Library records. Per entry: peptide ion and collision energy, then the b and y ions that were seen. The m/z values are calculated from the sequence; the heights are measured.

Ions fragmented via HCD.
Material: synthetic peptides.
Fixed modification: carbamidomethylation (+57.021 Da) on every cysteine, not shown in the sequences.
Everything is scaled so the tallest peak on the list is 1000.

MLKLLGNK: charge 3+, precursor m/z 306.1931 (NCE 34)
(147.11,550) [y1+] (245.13,50) [b2+] (261.16,330) [y2+]
(318.18,1000) [y3+] (328.71,40) [b6++] (336.72,70) [y6++]
(431.26,670) [y4+] (486.31,100) [b4+] (544.35,620) [y5+]
(672.44,230) [y6+]

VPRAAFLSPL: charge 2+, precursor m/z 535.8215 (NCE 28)
(132.10,10) [y1+] (229.15,1000) [y2+] (316.19,130) [y3+]
(421.75,20) [b8++] (470.27,30) [b9++] (495.30,20) [b5+]
(642.37,50) [b6+] (755.46,200) [b7+] (842.49,800) [b8+]
(971.57,10) [y9+]

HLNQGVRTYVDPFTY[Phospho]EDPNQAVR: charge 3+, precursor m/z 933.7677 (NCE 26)
(175.12,50) [y1+] (251.15,260) [b2+] (274.19,20) [y2+]
(345.22,20) [y3+] (365.19,20) [b3+] (403.23,10) [b7++]
(473.28,20) [y4+] (493.25,30) [b4+] (535.28,40) [b9++]
(584.81,100) [b10++] (636.77,40) [y10++] (642.33,1000) [b11++]
(649.34,20) [b6+] (684.38,490) [y6+] (690.85,40) [b12++]
(758.83,320) [y12++] (764.39,90) [b13++] (799.41,80) [y7+]
(814.91,50) [b14++] (816.34,50) [y13++] (928.45,330) [y8+]
(936.43,30) [b15++] (1000.95,50) [b16++] (1058.46,240) [b17++]
(1069.55,10) [b9+] (1075.98,10) [y17++] (1154.03,30) [y19++]
(1168.62,40) [b10+] (1171.48,50) [y9+] (1272.53,60) [y10+]
(1275.08,180) [y21++] (1283.65,170) [b11+] (1313.09,10) [b22++]
(1331.62,40) [y22++] (1419.59,10) [y11+] (1516.65,160) [y12+]
(1527.77,10) [b13+]

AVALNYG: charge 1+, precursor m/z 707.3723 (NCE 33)
(171.11,440) [b2+] (239.10,150) [y2+] (242.15,1000) [b3+]
(353.15,80) [y3+] (355.23,100) [b4+] (466.23,20) [y4+]
(469.28,60) [b5+] (632.34,60) [b6+]

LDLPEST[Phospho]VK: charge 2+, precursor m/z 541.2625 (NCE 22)
(147.11,20) [y1+] (229.12,280) [b2+] (246.18,10) [y2+]
(342.20,270) [b3+] (370.66,130) [y6++] (427.21,370) [y7++]
(514.23,20) [y4+] (643.27,40) [y5+] (740.32,1000) [y6+]
(853.41,240) [y7+] (968.43,120) [y8+]

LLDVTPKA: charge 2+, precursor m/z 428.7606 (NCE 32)
(218.15,140) [y2+] (227.18,120) [b2+] (315.20,1000) [y3+]
(342.20,80) [b3+] (372.22,70) [y7++] (416.25,170) [y4+]
(515.32,100) [y5+] (630.35,540) [y6+] (743.43,260) [y7+]

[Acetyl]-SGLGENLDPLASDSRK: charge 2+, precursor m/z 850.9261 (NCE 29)
(147.11,20) [y1+] (187.07,40) [b2+] (300.16,210) [b3+]
(357.18,200) [b4+] (390.25,150) [y3+] (437.24,40) [y8++]
(486.22,100) [b5+] (505.27,50) [y4+] (592.30,130) [y5+]
(600.26,60) [b6+] (608.32,30) [y11++] (663.34,120) [y6+]
(672.84,30) [y12++] (701.35,60) [y13++] (713.35,150) [b7+]
(757.89,20) [y14++] (776.43,30) [y7+] (786.40,110) [y15++]
(828.37,20) [b8+] (873.48,1000) [y8+] (988.51,270) [y9+]
(1101.59,70) [y10+] (1215.63,100) [y11+] (1344.68,40) [y12+]
(1401.70,90) [y13+]

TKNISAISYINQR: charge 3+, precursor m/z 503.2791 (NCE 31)
(175.12,130) [y1+] (265.66,50) [y4++] (303.18,80) [y2+]
(344.19,70) [b3+] (347.19,50) [y5++] (364.72,20) [b7++]
(390.70,20) [y6++] (408.23,60) [b8++] (417.22,900) [y3+]
(457.28,80) [b4+] (530.30,980) [y4+] (544.31,60) [b5+]
(582.82,20) [y10++] (615.35,740) [b6+] (693.37,560) [y5+]
(728.43,190) [b7+] (780.40,1000) [y6+] (815.46,130) [b8+]
(893.48,40) [y7+] (978.53,80) [b9+]